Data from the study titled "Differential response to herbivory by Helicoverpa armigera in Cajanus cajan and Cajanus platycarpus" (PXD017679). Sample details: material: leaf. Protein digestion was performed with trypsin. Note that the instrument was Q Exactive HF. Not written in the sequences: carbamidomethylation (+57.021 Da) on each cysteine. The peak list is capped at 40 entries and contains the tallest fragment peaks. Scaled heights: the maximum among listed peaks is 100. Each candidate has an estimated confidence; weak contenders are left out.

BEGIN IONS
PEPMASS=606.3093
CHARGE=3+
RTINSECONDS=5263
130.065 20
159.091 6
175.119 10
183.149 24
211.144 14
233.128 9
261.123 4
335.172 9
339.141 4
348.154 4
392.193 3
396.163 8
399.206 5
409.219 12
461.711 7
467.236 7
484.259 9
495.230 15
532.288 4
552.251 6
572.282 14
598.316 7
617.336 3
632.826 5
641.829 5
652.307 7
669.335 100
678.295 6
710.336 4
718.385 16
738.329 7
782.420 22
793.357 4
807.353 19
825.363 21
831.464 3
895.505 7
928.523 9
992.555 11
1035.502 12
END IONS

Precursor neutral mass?
Take the m/z, subtract 1.00728, multiply what remains by 3, and you get 1815.906 Da.

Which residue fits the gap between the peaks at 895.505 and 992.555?
The residue matching the gap of 97.050 is proline (P), residue mass 97.053.

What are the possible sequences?
SGGHGVGWSPIIPYSFR, 99%

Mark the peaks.
175.12 [y1], 409.22 [y3], 572.28 [y4], 669.34 [y5], 335.17 [y5++], 782.42 [y6], 895.51 [y7], 992.56 [y8], 339.14 [b4], 396.16 [b5], 495.23 [b6], 552.25 [b7], 738.33 [b8], 825.36 [b9], 461.71 [b10++], 1035.50 [b11], 392.19 [y3-NH3], 652.31 [y5-NH3], 807.35 [b9-H2O], 467.24 [a6], 710.34 [a8], 183.15 [int PI-CO], 211.14 [int PI], 233.13 [int PY-CO], 261.12 [int PY], 348.15 [int PYS], 159.09 [W immonium]
Another precursor seems to contribute: RLFDHQLGLDSLTPITSIQNR, charge 4, m/z 606.83; its peaks: 532.29 [b4], 617.34 [y5], 718.39 [y6], 831.46 [y7], 928.52 [y8]